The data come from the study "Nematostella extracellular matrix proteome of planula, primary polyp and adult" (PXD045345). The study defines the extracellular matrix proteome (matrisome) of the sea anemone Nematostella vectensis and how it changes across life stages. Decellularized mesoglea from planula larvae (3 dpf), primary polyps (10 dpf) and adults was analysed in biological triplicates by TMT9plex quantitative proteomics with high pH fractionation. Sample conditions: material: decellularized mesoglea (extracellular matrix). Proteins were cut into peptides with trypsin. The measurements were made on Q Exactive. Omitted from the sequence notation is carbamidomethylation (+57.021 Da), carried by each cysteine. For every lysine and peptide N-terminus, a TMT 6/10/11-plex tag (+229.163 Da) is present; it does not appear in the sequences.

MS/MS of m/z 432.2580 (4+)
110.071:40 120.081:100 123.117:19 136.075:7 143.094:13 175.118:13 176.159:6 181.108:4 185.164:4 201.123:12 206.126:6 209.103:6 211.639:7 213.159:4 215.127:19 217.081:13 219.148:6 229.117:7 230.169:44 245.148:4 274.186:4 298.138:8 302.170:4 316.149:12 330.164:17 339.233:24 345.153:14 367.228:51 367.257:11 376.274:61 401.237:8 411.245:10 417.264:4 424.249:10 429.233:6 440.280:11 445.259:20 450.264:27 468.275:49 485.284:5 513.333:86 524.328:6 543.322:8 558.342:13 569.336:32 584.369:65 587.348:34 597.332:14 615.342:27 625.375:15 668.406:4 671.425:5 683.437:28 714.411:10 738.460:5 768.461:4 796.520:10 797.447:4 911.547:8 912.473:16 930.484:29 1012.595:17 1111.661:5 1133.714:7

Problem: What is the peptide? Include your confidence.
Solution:
1. HTFVTDIVAHK - very strong

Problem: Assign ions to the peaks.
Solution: immonium F at 120.081 | y2 at 513.333 | y3 at 584.369 | y1 at 376.274 | b1 at 367.228 | b2 at 468.275 | tag ion at 230.169 | immonium H at 110.071 | a3 at 587.348 | b6 at 930.484 | y4 at 683.437 | b3 at 615.342 | b2-H2O at 450.264 | a1 at 339.233 | int TDI at 330.164 | y7 at 1012.595 | b6-H2O at 912.473 | b3-H2O at 597.332 | int TD at 217.081 | int VTD at 316.149 | int VT at 201.123 | a2 at 440.280 | y5 at 796.520 | b4 at 714.411 | y6 at 911.547 | int VTD-H2O at 298.138 | int DI at 229.117 | int VTDI at 429.233 | int AH at 209.103 | y8 at 1111.661 | int IV-CO at 185.164 | b5-H2O at 797.447 | int AH-CO at 181.108 | int IV at 213.159

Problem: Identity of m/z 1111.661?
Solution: m/z 1111.661 is assigned as y8, that is, the last 8 residues (VTDIVAHK), charge 1+.